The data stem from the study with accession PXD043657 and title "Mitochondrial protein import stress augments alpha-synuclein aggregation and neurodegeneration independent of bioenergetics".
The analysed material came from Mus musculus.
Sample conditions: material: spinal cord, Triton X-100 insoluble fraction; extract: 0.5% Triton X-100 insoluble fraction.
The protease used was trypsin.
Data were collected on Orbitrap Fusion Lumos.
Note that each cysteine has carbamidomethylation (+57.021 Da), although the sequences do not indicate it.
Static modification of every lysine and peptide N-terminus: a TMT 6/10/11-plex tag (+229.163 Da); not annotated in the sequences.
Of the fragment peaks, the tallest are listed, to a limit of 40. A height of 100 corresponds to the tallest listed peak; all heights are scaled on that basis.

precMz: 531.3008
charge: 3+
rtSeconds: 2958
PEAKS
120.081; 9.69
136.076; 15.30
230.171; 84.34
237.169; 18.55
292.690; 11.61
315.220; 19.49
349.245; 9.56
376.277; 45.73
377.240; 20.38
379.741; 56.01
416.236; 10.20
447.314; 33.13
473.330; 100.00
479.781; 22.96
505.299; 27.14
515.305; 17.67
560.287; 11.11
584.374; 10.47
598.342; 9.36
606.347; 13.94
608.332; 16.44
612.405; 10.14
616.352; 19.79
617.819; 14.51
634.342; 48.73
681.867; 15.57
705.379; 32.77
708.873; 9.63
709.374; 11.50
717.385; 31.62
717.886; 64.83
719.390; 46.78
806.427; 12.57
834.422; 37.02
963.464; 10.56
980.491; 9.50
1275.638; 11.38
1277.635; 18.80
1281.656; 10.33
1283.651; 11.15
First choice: FQEAEERPK
Estimated probability: 0.99
Mods: only the fixed ones; Chemical formula: C65[13C]8H116N16[15N]2O21; Theoretical neutral mass: 1590.8772 Da; Precursor error: +2.1 ppm; Intensity explained: 61%; Bonds covered: 8 of 8; Protein match: Heat shock protein 105 kDa (Hsph1, Q61699); Protein positions: 707-715; Precursor neutral mass: 1590.881 Da
Fragment assignments:
immonium F	120.081
whole tag	230.171
y2 2+	237.169
y3 2+	315.220
a1	349.245
y1	376.277
b1	377.240
y4 2+	379.741
y2	473.330
y6 2+	479.781
b2	505.299
b7 2+	560.287
a3	606.347
y8 2+	608.332
y3-NH3	612.405
b3	634.342
b4	705.379
a5	806.427
b5	834.422
b6	963.464